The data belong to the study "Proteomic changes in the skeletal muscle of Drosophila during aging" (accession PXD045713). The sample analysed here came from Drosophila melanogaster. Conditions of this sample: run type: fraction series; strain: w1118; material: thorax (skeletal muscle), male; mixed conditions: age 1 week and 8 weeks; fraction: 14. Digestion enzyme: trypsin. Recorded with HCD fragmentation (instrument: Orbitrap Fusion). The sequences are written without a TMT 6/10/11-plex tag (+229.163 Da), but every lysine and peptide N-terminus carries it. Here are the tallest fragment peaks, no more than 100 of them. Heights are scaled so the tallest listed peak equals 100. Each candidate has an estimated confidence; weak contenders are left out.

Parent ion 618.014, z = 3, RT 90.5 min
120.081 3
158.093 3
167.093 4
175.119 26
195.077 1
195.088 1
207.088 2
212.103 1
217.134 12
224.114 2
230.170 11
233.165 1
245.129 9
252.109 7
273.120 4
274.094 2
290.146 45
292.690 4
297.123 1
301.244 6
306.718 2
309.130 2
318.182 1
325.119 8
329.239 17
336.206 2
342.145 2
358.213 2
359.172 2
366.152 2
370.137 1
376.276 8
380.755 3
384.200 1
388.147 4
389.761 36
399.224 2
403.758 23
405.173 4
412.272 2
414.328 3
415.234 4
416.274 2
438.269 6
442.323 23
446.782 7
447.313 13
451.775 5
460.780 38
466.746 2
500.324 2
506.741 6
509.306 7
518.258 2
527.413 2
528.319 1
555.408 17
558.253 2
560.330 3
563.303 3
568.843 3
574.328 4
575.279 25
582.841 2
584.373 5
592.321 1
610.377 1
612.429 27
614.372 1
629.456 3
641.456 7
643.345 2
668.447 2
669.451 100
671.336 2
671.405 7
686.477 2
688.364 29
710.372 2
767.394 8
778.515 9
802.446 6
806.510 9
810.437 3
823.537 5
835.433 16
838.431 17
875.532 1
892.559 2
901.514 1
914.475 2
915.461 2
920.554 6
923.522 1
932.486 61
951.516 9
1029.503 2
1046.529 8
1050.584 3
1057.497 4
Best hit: GEFFGALVMSHAK
ID confidence: 90%
Also possible: n/a
Calculated monoisotopic mass: 1851.0119 Da
Intensity explained: 13%
Cleavages seen: 10 of 12
From protein: Larval serum protein 1 beta chain (Lsp1beta, P11996)
Location: 92-104
Observed mass: 1851.020 Da
Ion assignments: [(120.081, "imm. F"), (230.170, "tag ion"), (292.690, "y3++"), (336.206, "y4++"), (376.276, "y1"), (447.313, "y2"), (563.303, "b3"), (584.373, "y3"), (671.405, "y4"), (710.372, "b4"), (767.394, "b5"), (802.446, "y5"), (810.437, "a6"), (838.431, "b6"), (901.514, "y6"), (923.522, "a7"), (951.516, "b7"), (1050.584, "b8")]